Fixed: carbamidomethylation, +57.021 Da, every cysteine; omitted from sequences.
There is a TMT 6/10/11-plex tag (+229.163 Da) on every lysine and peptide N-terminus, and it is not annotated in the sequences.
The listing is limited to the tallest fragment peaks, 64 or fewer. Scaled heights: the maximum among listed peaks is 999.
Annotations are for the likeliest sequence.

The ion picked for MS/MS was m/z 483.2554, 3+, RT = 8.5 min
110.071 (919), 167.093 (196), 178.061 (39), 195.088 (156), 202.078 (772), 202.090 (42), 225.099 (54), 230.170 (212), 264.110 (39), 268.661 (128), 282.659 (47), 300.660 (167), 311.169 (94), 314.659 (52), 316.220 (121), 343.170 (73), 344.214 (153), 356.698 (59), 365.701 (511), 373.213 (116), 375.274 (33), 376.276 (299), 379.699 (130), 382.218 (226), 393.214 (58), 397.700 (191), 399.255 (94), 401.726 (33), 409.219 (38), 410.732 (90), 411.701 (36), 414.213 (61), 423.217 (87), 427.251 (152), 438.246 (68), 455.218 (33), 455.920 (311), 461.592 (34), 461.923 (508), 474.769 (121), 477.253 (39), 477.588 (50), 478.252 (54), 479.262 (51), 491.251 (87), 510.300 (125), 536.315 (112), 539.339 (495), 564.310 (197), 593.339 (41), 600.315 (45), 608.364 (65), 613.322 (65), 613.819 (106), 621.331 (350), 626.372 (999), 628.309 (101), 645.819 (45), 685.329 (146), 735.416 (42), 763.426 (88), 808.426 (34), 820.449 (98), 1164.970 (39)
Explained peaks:
376.276  y(1) +K
539.339  y(2) +Y
626.372  y(3) +S
763.426  y(4) +H
382.218  y(4)(2+)
820.449  y(5) +G
410.732  y(5)(2+)
479.262  y(6)(2+) +H
344.214  b(1) +N
491.251  b(2) +M(ox)
628.309  b(3) +H
314.659  b(3)(2+)
685.329  b(4) +G
343.170  b(4)(2+)
411.701  b(5)(2+) +H
455.218  b(6)(2+) +S
608.364  y(3)-H2O
373.213  y(4)-H2O(2+)
401.726  y(5)-H2O(2+)
427.251  b(2)-CH4SO
564.310  b(3)-CH4SO
621.331  b(4)-CH4SO
316.220  a(1)
600.315  a(3)
461.923  prec-CH4SO(3+)
477.253  prec-H2O(3+)
477.588  prec-NH3(3+)
167.093  int. HG-CO
195.088  int. HG
225.099  int. HS
110.071  imm(H)
230.170  tag ion
Putative IDs:
1. NM(ox)HGHSYK 0.99
Calculated mass: 1446.7444 Da
Precursor mass error: +0.0 ppm
Intensity explained: 62%
Observed mass: 1446.744 Da
Order not fixed by the main ion series: none

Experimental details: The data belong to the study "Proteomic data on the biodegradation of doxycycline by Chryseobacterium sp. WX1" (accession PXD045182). Sampled organism(s): Chryseobacterium sp. P567. The sample: strain: WX1; material: cells; time: 24 h; medium: doxycycline degradation medium. enzyme=trypsin. MS2 spectra: HCD, acquired on Orbitrap Exploris 480.